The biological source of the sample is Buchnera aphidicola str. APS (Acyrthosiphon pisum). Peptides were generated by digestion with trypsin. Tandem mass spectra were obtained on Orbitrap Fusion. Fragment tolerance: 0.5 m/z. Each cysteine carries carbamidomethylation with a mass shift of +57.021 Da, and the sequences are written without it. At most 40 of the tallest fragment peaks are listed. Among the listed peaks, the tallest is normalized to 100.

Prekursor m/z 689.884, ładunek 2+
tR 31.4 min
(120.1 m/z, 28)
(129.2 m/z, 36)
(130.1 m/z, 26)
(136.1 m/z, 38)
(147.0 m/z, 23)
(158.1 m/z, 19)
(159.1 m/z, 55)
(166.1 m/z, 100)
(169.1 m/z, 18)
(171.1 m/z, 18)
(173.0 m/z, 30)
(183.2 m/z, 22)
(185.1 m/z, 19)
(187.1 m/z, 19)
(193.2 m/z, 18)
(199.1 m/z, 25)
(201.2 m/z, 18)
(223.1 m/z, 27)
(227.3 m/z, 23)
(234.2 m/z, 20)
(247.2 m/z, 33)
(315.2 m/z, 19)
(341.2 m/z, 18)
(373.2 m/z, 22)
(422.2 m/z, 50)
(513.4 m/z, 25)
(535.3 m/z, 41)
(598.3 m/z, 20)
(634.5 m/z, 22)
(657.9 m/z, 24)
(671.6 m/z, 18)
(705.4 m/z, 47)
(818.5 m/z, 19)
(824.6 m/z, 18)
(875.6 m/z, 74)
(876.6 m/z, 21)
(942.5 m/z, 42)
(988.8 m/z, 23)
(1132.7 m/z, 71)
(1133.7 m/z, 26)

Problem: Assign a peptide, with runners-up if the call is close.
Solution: VM(ox)SGLGIAVISTSK
How sure: firm, 99%
Alternatives: none

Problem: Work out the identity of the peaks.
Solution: y1-H2O = 129.2, y1 = 147.0, y2 = 234.2, b2 = 247.2, b4-H2O = 373.2, y4 = 422.2, y5 = 535.3, y6 = 634.5, y7 = 705.4, y8 = 818.5, y9 = 875.6, y9+i = 876.6, y10 = 988.8, y12 = 1132.7, y12+i = 1133.7

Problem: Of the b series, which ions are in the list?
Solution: b2.

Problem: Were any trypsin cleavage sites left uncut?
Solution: Missed cleavages: none.

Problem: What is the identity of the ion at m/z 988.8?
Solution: m/z: 988.8 | Ion: y10 | Description: the last 10 residues (LGIAVISTSK), charge 1+

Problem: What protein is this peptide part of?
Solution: Small ribosomal subunit protein uS8 (rpsH, P57577), residues 95 to 108.